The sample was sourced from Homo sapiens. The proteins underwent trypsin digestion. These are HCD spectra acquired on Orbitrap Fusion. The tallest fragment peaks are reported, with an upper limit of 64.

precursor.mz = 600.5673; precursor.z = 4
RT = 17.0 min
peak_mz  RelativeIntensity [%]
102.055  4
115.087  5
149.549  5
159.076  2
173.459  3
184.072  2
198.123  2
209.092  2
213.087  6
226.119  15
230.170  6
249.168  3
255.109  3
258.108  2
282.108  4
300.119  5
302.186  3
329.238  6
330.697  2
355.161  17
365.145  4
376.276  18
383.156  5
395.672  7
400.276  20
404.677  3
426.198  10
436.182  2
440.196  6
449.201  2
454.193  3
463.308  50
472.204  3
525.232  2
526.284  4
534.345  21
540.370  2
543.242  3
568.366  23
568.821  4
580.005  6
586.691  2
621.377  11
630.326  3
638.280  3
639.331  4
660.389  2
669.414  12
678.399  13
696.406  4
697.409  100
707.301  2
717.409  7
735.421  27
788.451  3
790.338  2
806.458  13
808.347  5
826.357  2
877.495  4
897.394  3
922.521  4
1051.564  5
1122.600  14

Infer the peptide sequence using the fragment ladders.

Precursor (4+) at m/z 600.5673: neutral mass 2398.240 Da.

y series (read from the C-terminus; start 19.018, water plus a proton):
y1 376.276: +357.258 = K(+229.16)
y2 463.308: +87.032 = S
y3 534.345: +71.037 = A
y4 621.377: +87.032 = S
y5 678.399: +57.022 = G
y6 735.421: +57.022 = G
y7 806.458: +71.037 = A
y8 877.495: +71.037 = A
From: last y ion; to: whole peptide (MH+); difference: 1521.75 = a gap of unknown composition

Reading from the N-terminal end, the b series starts at a proton (1.007):
b1 329.238: +328.231 = V with the terminal +229.16
b2 400.276: +71.038 = A
b4 568.366: +168.090 = a gap, perhaps A + P
b5 697.409: +129.043 = E
b7 922.521: +225.112 = a gap, perhaps P + Q
b8 1051.564: +129.043 = E
b9 1122.600: +71.036 = A

b 1122.600 plus y 877.495 differs from the neutral mass plus two protons by 400.16 = a gap of unknown composition

Partial sequence: (+229.16)-VA(168.090 Da)E(225.112 Da)EA(400.16 Da)AAGGSASK(+229.16).

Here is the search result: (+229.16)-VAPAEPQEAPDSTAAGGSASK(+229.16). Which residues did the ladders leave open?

- PA: calculated 168.090, observed 168.090
- PQ: calculated 225.111, observed 225.112
- PDST: calculated 400.159, observed 400.16
Peptide mass: 2398.238 Da (calculated).

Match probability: 99%
Peak labels: 376.276 = y1 +K(+229.16), 463.308 = y2 +S, 534.345 = y3 +A, 621.377 = y4 +S, 678.399 = y5 +G, 735.421 = y6 +G, 806.458 = y7 +A, 877.495 = y8 +A, 639.331 = y12++, 329.238 = b1 +(+229.16)-V, 400.276 = b2 +A, 568.366 = b4 +PA, 697.409 = b5 +E, 922.521 = b7 +PQ, 1051.564 = b8 +E, 1122.600 = b9 +A, 302.186 = y4-H2O++, 660.389 = y5-H2O, 330.697 = y5-H2O++, 717.409 = y6-H2O, 788.451 = y7-H2O, 630.326 = y12-H2O++, 540.370 = a4, 669.414 = a5, 159.076 = int(SA), 198.123 = int(PQ-CO), 213.087 = int(PD), 226.119 = int(PQ), 258.108 = int(QE), 282.108 = int(PDS-H2O), 300.119 = int(PDS), 355.161 = int(EPQ), 426.198 = int(AEPQ), 472.204 = int(PDSTA), 543.242 = int(PDSTAA), 638.280 = int(PQEAPD), 102.055 = Imm-E, 230.170 = cleaved tag